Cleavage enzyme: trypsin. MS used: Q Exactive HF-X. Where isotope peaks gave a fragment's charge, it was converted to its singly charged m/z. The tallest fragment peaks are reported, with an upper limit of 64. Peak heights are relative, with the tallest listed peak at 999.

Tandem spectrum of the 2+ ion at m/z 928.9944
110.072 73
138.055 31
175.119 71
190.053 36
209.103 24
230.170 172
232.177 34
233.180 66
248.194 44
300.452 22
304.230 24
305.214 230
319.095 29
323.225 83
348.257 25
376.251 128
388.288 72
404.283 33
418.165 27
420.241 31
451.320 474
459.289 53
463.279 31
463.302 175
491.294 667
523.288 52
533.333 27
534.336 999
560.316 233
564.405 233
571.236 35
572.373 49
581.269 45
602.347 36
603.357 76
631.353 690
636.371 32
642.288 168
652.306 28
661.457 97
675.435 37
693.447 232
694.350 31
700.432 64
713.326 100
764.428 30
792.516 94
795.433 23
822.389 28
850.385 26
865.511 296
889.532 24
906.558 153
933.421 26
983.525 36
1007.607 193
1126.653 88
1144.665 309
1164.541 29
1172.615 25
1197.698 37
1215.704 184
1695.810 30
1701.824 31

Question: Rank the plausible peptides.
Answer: (tmtpro)-WC(triox)AHTNVELK(tmtpro)
Match probability: 0.90

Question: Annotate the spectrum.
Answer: {"y1": 451.320, "y2": 564.405, "y3": 693.447, "y4": 792.516, "y5": 906.558, "y6": 1007.607, "y7": 1144.665, "y8": 1215.704, "b1": 491.294, "b2": 642.288, "b3": 713.326, "b4": 850.385, "b7": 1164.541, "y3-H2O": 675.435, "y5-NH3": 889.532, "y7-H2O": 1126.653, "y8-H2O": 1197.698, "b5-H2O": 933.421, "a1": 463.302, "a4": 822.389, "AH internal": 209.103, "imm H": 110.072, "intact tag": 305.214}

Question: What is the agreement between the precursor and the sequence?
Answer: m/z calculated: 928.9947. Resulting error: -0.3 ppm.

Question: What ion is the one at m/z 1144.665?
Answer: Ion y7 is the peak at m/z 1144.665: the last 7 residues (HTNVELK), charge 1+.

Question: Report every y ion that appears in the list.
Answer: y1, y2, y3, y4, y5, y6, y7 and y8.